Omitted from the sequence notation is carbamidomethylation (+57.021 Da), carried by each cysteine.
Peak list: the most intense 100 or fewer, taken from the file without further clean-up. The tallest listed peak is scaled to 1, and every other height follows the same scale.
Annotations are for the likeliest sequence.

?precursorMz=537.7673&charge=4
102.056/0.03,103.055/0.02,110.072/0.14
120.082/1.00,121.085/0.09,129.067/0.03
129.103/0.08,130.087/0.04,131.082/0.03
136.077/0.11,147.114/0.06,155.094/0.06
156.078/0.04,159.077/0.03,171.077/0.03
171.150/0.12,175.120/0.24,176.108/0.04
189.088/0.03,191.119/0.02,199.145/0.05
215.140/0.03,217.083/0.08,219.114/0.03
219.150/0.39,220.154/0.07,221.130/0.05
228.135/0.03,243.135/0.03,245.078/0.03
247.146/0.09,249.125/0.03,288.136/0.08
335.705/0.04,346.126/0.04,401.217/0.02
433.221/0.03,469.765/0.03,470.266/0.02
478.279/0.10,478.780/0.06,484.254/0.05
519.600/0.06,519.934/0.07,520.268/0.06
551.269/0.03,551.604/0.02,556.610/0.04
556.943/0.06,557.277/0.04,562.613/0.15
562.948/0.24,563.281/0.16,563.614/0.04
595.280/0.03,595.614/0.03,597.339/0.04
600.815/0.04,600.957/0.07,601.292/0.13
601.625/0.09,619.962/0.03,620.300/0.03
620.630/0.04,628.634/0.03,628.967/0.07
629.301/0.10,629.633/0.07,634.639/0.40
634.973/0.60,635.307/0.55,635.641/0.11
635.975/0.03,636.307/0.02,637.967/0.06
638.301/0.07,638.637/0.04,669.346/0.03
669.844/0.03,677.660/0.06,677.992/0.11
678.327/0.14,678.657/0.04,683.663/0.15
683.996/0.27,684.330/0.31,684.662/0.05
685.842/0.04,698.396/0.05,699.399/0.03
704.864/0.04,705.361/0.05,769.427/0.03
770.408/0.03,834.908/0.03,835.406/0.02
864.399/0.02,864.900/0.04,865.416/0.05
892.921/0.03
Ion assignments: 175.12 y1+, 401.22 y3+, 335.71 y5++, 478.28 y7++, 519.60 y12+++, 562.61 y13+++, 600.96 y14+++, 634.64 y15+++, 683.66 y16+++, 247.15 b2+, 469.77 y7-NH3++, 600.82 y9-NH3++, 669.35 y10-NH3++, 704.86 y11-NH3++, 834.91 y13-NH3++, 865.42 b14-H2O++, 219.15 a2+, 189.09 int. TD-CO, 217.08 int. TD, 221.13 int. FT-CO, 245.08 int. DE, 249.13 int. FT, 346.13 int. TDE, 102.06 imm(E), 110.07 imm(H), 120.08 imm(F), 121.09 imm(F) M+1, 220.15 a2+ M+1, 470.27 y7-NH3++ M+1, 478.78 y7++ M+1, 519.93 y12+++ M+1, 520.27 y12+++ M+2, 562.95 y13+++ M+1, 563.28 y13+++ M+2, 563.61 y13+++ M+3, 601.29 y14+++ M+1, 601.63 y14+++ M+2, 634.97 y15+++ M+1, 635.31 y15+++ M+2, 635.64 y15+++ M+3, 669.84 y10-NH3++ M+1, 684.00 y16+++ M+1, 684.33 y16+++ M+2, 684.66 y16+++ M+3, 705.36 y11-NH3++ M+1, 835.41 y13-NH3++ M+1
Best hit: VFTDEMAHFDRERIPER, 99%
Mods: none; Monoisotopic mass: 2147.0218 Da; Bonds covered: 9 of 16; Protein match: Catalase (CAT, P04040); Precursor neutral mass: 2147.040 Da

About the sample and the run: This sample is of Homo sapiens origin. The sample: method: Q Exactive, LC-MS/MS. Precursor fragmentation: HCD.